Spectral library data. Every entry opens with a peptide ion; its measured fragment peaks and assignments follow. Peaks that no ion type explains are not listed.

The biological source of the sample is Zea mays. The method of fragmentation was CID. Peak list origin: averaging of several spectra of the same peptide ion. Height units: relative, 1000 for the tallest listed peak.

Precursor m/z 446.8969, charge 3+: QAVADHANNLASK
• 234.139; 210 y2
• 302.641; 172 b6-H2O^2+
• 305.176; 245 y3
• 395.179; 234 b8-H2O^2+
• 427.722; 245 y8^2+
• 440.887; 231 precursor-H2O^3+
• 452.200; 421 b9-H2O^2+
• 467.218; 548 b5-H2O
• 508.740; 147 b10-H2O^2+
• 511.747; 141 y10-H2O^2+
• 512.241; 268 y10-NH3^2+
• 520.752; 992 y10^2+
• 532.300; 255 y5
• 570.284; 426 y11^2+
• 604.271; 173 b6-H2O
• 605.259; 172 b6-NH3
• 605.803; 186 y12^2+
• 629.311; 115 y6-NH3
• 646.342; 511 y6
• 700.347; 193 y7-NH3
• 717.381; 1000 y7
• 789.357; 127 b8-H2O
• 790.336; 182 b8-NH3
• 807.365; 296 b8
• 854.435; 220 y8
• 904.381; 371 b9-NH3
• 969.459; 133 y9
How sure: 99%

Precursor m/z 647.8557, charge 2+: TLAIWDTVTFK
• 187.142; 87 a2
• 215.135; 135 b2
• 286.173; 319 b3
• 294.177; 67 y2
• 371.259; 84 a4
• 395.223; 91 y3
• 399.251; 47 b4
• 403.156; 27 int. WDT
• 585.335; 61 b5
• 595.339; 171 y5
• 597.332; 27 y10^2+
• 710.361; 343 y6
• 801.409; 30 b7
• 878.435; 33 y7-H2O
• 896.439; 1000 y7
• 1009.522; 291 y8
• 1080.559; 494 y9
How sure: 99%